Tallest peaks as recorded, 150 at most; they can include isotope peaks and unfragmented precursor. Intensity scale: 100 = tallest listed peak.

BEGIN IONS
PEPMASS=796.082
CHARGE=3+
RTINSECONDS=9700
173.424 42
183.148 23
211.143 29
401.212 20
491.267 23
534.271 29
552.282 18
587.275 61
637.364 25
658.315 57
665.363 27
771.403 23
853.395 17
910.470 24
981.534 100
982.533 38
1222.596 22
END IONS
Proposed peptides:
1. GTDIGPQFLEYALPLIAGEPER [0.60]
Observed mass: 2385.224 Da
Ions assigned:
y3	401.212
y5	587.275
y6	658.315
y7	771.403
y9	981.534
y9²⁺	491.267
int LP-CO	183.148
int LP	211.143
y9 isotope	982.533

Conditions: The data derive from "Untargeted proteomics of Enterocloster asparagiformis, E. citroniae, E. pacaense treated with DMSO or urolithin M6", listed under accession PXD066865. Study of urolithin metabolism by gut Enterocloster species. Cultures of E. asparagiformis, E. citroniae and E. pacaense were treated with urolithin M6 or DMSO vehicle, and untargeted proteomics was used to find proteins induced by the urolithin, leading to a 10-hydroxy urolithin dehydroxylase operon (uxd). The sample: material: cell lysate; treatment: vehicle (DMSO); time: 4 h. Protease: trypsin. The instrument used was Orbitrap Fusion.